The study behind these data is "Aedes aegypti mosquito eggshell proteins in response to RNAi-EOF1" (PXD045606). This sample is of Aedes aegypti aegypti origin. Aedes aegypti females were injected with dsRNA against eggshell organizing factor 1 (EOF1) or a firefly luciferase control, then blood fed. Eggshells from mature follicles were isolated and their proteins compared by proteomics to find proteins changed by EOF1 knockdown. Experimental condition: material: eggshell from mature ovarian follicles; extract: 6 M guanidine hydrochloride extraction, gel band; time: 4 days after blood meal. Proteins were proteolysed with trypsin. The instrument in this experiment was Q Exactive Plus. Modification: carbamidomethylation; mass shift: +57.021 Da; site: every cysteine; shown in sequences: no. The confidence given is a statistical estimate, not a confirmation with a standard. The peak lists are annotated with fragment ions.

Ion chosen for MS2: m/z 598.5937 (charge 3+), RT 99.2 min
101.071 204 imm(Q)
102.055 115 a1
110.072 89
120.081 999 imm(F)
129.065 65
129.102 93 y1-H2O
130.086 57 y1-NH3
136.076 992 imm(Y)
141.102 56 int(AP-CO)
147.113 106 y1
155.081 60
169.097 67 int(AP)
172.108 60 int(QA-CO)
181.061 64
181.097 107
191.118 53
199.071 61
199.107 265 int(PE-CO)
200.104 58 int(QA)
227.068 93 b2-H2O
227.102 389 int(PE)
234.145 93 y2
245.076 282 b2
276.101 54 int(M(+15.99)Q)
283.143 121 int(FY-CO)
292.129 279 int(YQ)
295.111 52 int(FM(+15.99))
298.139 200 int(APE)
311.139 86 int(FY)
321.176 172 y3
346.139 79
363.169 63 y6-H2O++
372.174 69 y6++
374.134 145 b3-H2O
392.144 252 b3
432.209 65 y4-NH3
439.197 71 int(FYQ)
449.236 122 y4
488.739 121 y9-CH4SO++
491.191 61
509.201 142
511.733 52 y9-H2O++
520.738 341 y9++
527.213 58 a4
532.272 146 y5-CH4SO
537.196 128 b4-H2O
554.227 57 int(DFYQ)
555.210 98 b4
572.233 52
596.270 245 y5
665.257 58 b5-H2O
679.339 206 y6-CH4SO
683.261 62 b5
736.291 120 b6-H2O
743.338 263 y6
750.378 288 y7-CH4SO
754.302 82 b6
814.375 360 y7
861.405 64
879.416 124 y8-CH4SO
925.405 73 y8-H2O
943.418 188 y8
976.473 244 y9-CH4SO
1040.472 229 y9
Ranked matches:
- EDFYQAPEAFM(+15.99)QSSK (0.99)
Matched intensity: 91% | Cleavages seen: 13 of 14 | Measured neutral mass: 1792.759 Da | Order not shown by the fragments: E1-D2